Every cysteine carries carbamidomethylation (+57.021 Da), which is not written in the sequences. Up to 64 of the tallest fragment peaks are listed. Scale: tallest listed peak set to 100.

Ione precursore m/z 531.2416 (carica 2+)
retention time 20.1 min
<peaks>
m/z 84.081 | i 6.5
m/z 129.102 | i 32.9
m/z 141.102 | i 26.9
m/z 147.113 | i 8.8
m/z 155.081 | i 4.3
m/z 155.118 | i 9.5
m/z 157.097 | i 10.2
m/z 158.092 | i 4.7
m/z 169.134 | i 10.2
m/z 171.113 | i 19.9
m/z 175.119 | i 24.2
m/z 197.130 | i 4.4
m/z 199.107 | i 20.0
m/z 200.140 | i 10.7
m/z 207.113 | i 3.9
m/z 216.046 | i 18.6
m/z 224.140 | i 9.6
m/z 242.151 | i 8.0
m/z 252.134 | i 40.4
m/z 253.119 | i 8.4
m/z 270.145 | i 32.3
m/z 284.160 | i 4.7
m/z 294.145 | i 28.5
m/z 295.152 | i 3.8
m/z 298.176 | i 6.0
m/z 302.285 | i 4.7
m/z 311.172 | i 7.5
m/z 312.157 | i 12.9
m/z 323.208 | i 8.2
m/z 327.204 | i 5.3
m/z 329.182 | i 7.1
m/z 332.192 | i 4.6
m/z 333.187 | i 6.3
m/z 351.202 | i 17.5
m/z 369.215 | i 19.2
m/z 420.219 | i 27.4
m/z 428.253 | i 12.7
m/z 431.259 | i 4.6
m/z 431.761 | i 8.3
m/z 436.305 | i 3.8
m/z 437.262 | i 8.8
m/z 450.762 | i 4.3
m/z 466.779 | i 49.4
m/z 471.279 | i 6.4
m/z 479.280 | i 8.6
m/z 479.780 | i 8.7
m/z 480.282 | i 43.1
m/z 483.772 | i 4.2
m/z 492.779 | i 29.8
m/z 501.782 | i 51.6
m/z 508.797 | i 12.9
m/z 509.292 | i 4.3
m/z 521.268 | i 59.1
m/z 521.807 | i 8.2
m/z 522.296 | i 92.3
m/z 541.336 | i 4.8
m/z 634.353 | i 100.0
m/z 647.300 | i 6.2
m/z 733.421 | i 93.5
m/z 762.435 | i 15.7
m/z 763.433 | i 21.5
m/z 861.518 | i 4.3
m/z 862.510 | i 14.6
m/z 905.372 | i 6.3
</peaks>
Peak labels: 147.113 -> y1; 332.192 -> y3; 647.300 -> y6; 157.097 -> b2; 200.140 -> y2-H2O; 129.102 -> a2; 84.081 -> imm(K-NH3)
Best candidate: GVEEDEANAK
Confidence in the match: 90%
Modified residues: none
Calculated monoisotopic mass: 1060.4673 Da
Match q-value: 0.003
Observed mass: 1060.469 Da

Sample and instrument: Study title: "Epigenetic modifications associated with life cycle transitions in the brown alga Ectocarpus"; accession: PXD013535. Derived from Ectocarpus siliculosus. Experimental condition: strain: Ec32; material: histones from isolated nuclei; extract: acid-extracted histones, SDS-PAGE gel band, protease digest. Enzyme: trypsin. The peptide ions were fragmented by HCD; the mass spectrometer was Q Exactive HF-X.